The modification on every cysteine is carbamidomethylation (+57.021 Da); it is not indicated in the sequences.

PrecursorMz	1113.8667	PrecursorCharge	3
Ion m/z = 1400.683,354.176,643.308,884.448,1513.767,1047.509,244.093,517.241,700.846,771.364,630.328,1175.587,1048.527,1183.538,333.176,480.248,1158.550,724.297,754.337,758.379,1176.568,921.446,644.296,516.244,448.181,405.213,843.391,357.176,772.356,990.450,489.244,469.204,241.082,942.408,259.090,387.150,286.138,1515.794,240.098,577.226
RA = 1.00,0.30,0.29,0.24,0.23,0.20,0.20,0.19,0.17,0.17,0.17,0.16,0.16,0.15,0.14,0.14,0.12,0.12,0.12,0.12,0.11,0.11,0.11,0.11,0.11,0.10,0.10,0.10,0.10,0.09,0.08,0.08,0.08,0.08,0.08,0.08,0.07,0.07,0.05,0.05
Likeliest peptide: GVEEQTQAFFEGFNEILPQQYLQYFDAK, 0.99
Mods: none | Elemental formula: C155H219N35O48 | Calculated monoisotopic mass: 3338.5772 Da | Precursor error: +0.3 ppm | Share of listed intensity explained: 81% | Backbone bonds with an ion: 14 of 27 | Measured neutral mass: 3338.578 Da | Stretches of unproven order: G1-E3, E4-T6, F10-I16, P18-Q19, D26-K28
Assigned peaks: 241.082 internal-EE-H2O | 244.093 internal-NE | 259.090 internal-EE | 286.138 b(3) | 333.176 y(3) | 354.176 internal-PQQ | 357.176 internal-NEI | 387.150 internal-EEQ | 405.213 internal-QYL | 448.181 internal-EGFN | 480.248 y(4) | 517.241 internal-PQQY | 630.328 internal-PQQYL | 643.308 y(5) | 644.296 b(6) | 700.846 y(11)++ | 754.337 b(7)-H2O | 758.379 internal-PQQYLQ | 771.364 y(6) | 772.356 b(7) | 843.391 b(8) | 884.448 y(7) | 990.450 b(9) | 1047.509 y(8) | 1158.550 y(9)-NH3 | 1175.587 y(9) | 1400.683 y(11) | 1513.767 y(12)

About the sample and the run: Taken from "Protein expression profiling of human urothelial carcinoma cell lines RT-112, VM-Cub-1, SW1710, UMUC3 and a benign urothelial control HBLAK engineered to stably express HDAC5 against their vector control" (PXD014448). The biological source of the sample is Homo sapiens. Conditions of this sample: strain: VM-CUB-1; material: cultured cells; genotype: HDAC5 overexpression (lentiviral); health: urothelial carcinoma; medium: DMEM GlutaMAX with 10% fetal calf serum. Digestion enzyme: trypsin. Data were collected with HCD fragmentation on Q Exactive.